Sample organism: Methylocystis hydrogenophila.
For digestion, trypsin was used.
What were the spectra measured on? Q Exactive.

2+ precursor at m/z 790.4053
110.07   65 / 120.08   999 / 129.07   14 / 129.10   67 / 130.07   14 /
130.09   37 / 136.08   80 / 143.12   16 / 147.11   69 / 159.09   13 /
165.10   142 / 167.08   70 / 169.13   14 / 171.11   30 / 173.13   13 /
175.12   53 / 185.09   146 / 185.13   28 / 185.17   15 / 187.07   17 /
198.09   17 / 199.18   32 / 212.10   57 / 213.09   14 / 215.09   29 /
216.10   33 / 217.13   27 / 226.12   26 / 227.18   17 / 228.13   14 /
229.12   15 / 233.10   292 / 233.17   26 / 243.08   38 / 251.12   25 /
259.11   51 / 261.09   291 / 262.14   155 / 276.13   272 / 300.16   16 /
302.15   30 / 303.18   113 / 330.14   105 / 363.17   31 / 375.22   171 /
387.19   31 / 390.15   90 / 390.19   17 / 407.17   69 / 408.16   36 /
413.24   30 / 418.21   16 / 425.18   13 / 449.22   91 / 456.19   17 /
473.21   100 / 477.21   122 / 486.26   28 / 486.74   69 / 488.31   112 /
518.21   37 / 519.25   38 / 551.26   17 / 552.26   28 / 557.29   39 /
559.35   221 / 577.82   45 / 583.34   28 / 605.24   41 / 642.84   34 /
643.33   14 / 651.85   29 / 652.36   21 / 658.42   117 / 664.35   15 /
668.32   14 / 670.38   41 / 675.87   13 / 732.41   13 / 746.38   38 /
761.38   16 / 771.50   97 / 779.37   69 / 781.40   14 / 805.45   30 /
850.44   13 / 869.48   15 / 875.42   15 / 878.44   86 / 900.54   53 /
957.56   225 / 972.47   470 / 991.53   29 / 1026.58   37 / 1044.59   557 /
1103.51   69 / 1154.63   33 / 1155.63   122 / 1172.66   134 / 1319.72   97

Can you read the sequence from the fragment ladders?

Precursor: m/z 790.4053; charge: 2+; neutral mass: 1578.796 Da.

For the y series, read from the C-terminus and start from water plus a proton (19.018):
y1 147.11: +128.09 = K
y2 262.14: +115.03 = D
y3 375.22: +113.08 = L/I
y4 488.31: +113.09 = L/I
y5 559.35: +71.04 = A
y6 658.42: +99.07 = V
y7 771.50: +113.08 = L/I
y8 900.54: +129.04 = E
y9 957.56: +57.02 = G
y10 1044.59: +87.03 = S
y11 1172.66: +128.07 = Q
y12 1319.72: +147.06 = F
Last y ion to MH+: 260.08 = a gap that fits E + M (order open)

b ions: N-terminus first, starting mass one proton (1.007):
b2 261.09: +260.08 = a gap that fits E + M (order open)
b3 408.16: +147.07 = F

That gives (260.08 Da)FQSGELVALLDK; these steps do not settle the rest. I and L are not distinguished.

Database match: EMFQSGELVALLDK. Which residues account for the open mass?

The gap of 260.08 is EM, calculated 260.083.
Total: 1578.796 Da calculated, 1578.796 Da from the precursor.

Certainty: confident, 99%
Annotated peaks:
* 120.08 = imm(F)
* 1044.59 = y10
* 233.10 = a2
* 261.09 = b2
* 276.13 = internal FQ
* 957.56 = y9
* 559.35 = y5
* 375.22 = y3
* 262.14 = y2
* 1172.66 = y11
* 1155.63 = y11-NH3
* 658.42 = y6
* 488.31 = y4
* 771.50 = y7
* 1319.72 = y12
* 390.15 = b3-H2O
* 407.17 = internal MFQ
* 147.11 = y1
* 129.10 = y1-H2O
* 900.54 = y8
* 577.82 = y11-H2O++
* 605.24 = b5-H2O
* 243.08 = b2-H2O
* 518.21 = b4-H2O
* 1026.58 = y10-H2O
* 130.09 = y1-NH3
* 408.16 = b3
* 1154.63 = y11-H2O
* 216.10 = internal QS
* 199.18 = internal LL-CO
* 363.17 = internal FQS
* 387.19 = internal SGEL
* 171.11 = internal VA
* 413.24 = internal ELVA
* 651.85 = y12-NH3++
* 185.13 = internal AL
* 198.09 = internal QS-H2O
* 227.18 = internal LL
* 187.07 = internal GE
* 143.12 = internal VA-CO
* 300.16 = internal GEL
* 229.12 = internal LD
* 781.40 = precursor-H2O++